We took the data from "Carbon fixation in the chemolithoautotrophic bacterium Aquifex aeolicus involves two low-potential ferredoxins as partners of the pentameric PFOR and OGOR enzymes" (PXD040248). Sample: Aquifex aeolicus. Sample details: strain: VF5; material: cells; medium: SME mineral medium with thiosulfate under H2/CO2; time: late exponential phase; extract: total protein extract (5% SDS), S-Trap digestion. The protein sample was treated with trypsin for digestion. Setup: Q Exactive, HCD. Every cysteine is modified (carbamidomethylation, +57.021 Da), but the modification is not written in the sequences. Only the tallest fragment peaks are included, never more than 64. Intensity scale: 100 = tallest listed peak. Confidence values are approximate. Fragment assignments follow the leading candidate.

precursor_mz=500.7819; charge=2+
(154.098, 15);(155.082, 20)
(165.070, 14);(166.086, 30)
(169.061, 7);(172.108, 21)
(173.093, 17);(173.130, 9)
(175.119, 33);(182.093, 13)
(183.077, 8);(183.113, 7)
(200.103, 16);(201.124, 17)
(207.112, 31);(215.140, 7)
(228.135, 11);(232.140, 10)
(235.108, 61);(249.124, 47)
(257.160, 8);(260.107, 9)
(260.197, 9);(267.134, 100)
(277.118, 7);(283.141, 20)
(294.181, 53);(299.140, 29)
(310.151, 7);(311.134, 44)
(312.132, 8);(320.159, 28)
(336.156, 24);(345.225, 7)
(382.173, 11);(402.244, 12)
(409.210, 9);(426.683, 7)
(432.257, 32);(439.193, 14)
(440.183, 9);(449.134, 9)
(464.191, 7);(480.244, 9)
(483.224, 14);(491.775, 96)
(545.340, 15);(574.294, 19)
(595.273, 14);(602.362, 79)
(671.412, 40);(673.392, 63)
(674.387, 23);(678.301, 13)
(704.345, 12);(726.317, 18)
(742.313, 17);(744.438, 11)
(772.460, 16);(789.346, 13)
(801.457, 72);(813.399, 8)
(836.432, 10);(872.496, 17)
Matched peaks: a2 at 172.108; y1 at 175.119; b2-H2O at 182.093; b2-NH3 at 183.077; b2 at 200.103; y2 at 232.140; b4-H2O at 310.151; b4-NH3 at 311.134; y3 at 345.225; b5-NH3 at 382.173; y4 at 432.257; b6-NH3 at 439.193; prec-H2O(2+) at 491.775; y5 at 545.340; y6 at 602.362; y7 at 673.392; y8 at 744.438; y9 at 801.457; y10 at 872.496
Sequence: QAGAAGLSIGR
Estimated probability: 99%
Alternatives: none close
Theoretical neutral mass: 999.5461 Da
Backbone bonds with an ion: 10 of 10
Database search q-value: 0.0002
From protein: 2-amino-3,7-dideoxy-D-threo-hept-6-ulosonate synthase (aroA', O67506)
Peptide ends: one end was not made by the enzyme